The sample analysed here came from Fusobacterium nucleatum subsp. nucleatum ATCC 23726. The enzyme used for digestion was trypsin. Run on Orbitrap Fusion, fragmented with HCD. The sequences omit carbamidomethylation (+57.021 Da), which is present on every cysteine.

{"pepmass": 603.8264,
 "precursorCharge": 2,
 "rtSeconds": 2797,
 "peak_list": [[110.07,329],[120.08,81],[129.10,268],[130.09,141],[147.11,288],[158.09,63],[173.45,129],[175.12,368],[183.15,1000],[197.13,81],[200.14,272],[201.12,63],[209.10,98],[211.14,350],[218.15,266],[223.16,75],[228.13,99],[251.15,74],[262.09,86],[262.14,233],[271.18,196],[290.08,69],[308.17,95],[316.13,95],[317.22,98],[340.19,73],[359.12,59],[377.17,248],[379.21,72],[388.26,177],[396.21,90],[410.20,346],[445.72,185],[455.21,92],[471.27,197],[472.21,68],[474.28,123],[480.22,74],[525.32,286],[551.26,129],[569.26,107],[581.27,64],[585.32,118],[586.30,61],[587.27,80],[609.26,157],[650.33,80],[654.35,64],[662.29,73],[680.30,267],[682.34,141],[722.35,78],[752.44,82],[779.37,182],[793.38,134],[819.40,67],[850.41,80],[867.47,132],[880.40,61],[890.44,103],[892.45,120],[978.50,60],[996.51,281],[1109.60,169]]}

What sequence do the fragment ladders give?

The precursor ion (m/z 603.8264, charge 2+) has a neutral mass of 1205.638 Da.

Start at 19.018 (water plus a proton) and follow the y series from the C-terminus:
y1 147.11: +128.09 = K
y2 218.15: +71.04 = A
y3 317.22: +99.07 = V
y4 388.26: +71.04 = A
y5 525.32: +137.06 = H
y7 752.44: +227.12 = tentatively A + R, or L/I + N, or Q + V, order unknown
y8 867.47: +115.03 = D
y9 996.51: +129.04 = E
y10 1109.60: +113.09 = L/I
From the end of the y ladder to the whole peptide (MH+): 97.05 = P

b-ion series, N-terminus onward, starting at 1.007 (a proton):
b2 211.14: +210.13 = tentatively L/I + P, order unknown
b3 340.19: +129.05 = E
b4 455.21: +115.02 = D
b5 569.26: +114.05 = N
b6 682.34: +113.08 = L/I
b7 819.40: +137.06 = H
b8 890.44: +71.04 = A
Step from the last b ion to MH+ less water: 298.19 = an unassigned stretch

The match is PLEDNIHAVAK (calculated mass 1205.640 Da). Note that the steps do not separate L from I.

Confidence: firm, 99%
Peak labels: 110.07 [Imm-H]; 129.10 [y1-H2O]; 130.09 [y1-NH3]; 147.11 [y1]; 183.15 [a2]; 200.14 [y2-H2O]; 201.12 [y2-NH3]; 209.10 [internal HA]; 211.14 [b2]; 218.15 [y2]; 223.16 [internal IH-CO]; 228.13 [internal NI]; 251.15 [internal IH]; 308.17 [internal HAV]; 317.22 [y3]; 340.19 [b3]; 359.12 [internal EDN]; 379.21 [internal HAVA]; 388.26 [y4]; 410.20 [b7++]; 445.72 [b8++]; 455.21 [b4]; 472.21 [internal LEDN]; 480.22 [internal DNIH]; 525.32 [y5]; 569.26 [b5]; 654.35 [a6]; 682.34 [b6]; 752.44 [y7]; 819.40 [b7]; 867.47 [y8]; 890.44 [b8]; 978.50 [y9-H2O]; 996.51 [y9]; 1109.60 [y10]